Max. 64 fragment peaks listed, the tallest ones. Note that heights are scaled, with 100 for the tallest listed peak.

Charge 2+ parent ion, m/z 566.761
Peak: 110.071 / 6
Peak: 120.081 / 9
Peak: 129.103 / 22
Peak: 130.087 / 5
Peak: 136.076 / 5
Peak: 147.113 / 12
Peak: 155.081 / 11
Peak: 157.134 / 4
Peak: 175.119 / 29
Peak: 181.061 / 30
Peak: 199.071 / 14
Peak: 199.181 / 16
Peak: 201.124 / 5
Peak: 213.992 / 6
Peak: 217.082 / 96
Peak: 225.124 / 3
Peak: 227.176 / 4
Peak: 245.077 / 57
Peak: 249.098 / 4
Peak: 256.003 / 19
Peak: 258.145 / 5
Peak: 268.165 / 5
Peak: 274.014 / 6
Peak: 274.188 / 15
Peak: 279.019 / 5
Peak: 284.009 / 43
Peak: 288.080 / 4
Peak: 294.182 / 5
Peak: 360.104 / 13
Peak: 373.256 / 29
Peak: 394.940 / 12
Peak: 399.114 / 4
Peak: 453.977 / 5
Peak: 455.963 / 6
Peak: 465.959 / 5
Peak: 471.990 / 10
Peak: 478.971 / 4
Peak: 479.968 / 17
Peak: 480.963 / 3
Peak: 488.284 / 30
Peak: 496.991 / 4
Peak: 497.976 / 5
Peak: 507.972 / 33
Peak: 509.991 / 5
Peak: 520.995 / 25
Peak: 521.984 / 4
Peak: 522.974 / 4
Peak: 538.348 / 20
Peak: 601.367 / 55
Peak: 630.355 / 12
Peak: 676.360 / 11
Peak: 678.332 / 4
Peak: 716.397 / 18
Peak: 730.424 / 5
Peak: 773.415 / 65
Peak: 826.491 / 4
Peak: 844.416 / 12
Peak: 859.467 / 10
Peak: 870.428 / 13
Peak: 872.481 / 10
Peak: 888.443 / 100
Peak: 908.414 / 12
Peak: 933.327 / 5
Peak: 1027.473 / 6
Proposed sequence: DEDGDLDVVR, probability 0.99
Mods: none
Chemical formula: C45H73N13O21
Monoisotopic mass: 1131.5044 Da
Observed mass: 1131.507 Da
Residues whose order the peaks leave open: D1-E2
Peak labels: y1 at 175.119 | y2 at 274.188 | y3 at 373.256 | y4 at 488.284 | y5 at 601.367 | y6 at 716.397 | y7 at 773.415 | y8 at 888.443 | b2 at 245.077 | b3 at 360.104 | y8-18 at 870.428 | b4-18 at 399.114 | a2 at 217.082 | int DGD at 288.080

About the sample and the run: Sample organism: Homo sapiens. MS/MS fragmentation: HCD.